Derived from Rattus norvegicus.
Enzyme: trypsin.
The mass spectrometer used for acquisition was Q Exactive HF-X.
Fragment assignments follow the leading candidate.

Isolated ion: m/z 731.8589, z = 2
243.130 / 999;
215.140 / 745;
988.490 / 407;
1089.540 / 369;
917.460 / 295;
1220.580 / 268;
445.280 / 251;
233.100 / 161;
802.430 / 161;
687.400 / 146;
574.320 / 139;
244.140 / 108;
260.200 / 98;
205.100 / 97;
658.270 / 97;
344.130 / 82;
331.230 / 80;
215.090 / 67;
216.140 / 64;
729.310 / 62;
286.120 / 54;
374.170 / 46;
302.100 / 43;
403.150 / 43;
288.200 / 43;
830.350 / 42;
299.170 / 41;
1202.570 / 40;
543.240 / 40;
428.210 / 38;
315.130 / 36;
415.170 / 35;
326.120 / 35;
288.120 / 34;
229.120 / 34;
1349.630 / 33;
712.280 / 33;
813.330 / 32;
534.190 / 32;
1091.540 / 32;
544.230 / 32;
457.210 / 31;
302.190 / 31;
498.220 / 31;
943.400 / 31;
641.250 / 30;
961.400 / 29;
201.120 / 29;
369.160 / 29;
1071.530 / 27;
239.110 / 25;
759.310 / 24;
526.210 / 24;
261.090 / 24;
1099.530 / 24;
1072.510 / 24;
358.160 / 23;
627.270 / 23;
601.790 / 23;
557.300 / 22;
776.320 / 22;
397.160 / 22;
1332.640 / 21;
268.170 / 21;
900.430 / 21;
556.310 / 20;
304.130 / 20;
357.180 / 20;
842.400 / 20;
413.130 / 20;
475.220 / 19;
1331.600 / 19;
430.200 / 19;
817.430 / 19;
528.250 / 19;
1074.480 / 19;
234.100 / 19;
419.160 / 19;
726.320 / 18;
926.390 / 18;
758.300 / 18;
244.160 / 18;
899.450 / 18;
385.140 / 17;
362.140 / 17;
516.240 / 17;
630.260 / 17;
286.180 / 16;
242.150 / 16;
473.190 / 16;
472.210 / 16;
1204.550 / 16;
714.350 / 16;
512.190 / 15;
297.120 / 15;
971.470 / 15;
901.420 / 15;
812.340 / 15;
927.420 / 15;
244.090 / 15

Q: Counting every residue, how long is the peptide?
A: A total of 13 residues.

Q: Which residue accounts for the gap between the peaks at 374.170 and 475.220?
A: A residue mass of 101.048, that of threonine (T), matches the observed gap of 101.050.

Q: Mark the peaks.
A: 260.200 y2+ | 331.230 y3+ | 445.280 y4+ | 574.320 y5+ | 687.400 y6+ | 802.430 y7+ | 917.460 y8+ | 988.490 y9+ | 1089.540 y10+ | 1220.580 y11+ | 1349.630 y12+ | 243.130 b2+ | 374.170 b3+ | 475.220 b4+ | 776.320 b7+ | 556.310 y5-H2O+ | 557.300 y5-NH3+ | 899.450 y8-H2O+ | 900.430 y8-NH3+ | 971.470 y9-NH3+ | 1071.530 y10-H2O+ | 1072.510 y10-NH3+ | 1202.570 y11-H2O+ | 601.790 y11-H2O++ | 1331.600 y12-H2O+ | 457.210 b4-H2O+ | 528.250 b5-H2O+ | 758.300 b7-H2O+ | 215.140 a2+ | 229.120 internal-DL | 244.090 internal-EN | 261.090 internal-EM | 286.120 internal-MTA-H2O | 288.120 internal-TAD | 297.120 internal-ENA-H2O | 299.170 internal-NAL | 302.100 internal-ADD | 304.130 internal-MTA | 315.130 internal-ENA | 358.160 internal-DLE | 362.140 internal-EMT | 419.160 internal-MTAD | 428.210 internal-LENA | 473.190 internal-DDLE

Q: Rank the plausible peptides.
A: LEMTADDLENALK
Confidence in the match: firm, 99%